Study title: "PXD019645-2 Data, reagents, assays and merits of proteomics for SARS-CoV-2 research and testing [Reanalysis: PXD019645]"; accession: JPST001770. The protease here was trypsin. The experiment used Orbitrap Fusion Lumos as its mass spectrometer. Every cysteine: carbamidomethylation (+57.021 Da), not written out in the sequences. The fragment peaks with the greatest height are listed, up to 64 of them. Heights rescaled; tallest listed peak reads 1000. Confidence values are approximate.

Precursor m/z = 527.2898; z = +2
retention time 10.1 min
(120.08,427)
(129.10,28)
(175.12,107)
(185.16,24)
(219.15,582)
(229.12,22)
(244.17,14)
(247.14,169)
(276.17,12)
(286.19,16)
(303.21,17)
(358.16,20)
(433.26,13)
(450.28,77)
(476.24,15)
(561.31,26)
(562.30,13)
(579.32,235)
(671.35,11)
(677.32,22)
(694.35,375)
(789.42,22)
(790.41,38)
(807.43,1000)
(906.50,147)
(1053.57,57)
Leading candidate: VFLDFKER (confidence 95%)
Molecular formula: C50H76N12O13; Precursor error: -0.4 ppm; Intensity explained: 89%; Bond coverage: 4 of 7; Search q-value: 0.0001; Measured neutral mass: 1052.565 Da; Order not fixed by the main ion series: V1-F2, F5-E7
Peak assignments: 120.08 is immonium F; 175.12 is y1; 219.15 is a2; 229.12 is LD internal; 247.14 is b2; 276.17 is FK internal; 561.31 is y4-H2O; 562.30 is y4-NH3; 579.32 is y4; 677.32 is y5-NH3; 694.35 is y5; 789.42 is y6-H2O; 790.41 is y6-NH3; 807.43 is y6; 1053.57 is precursor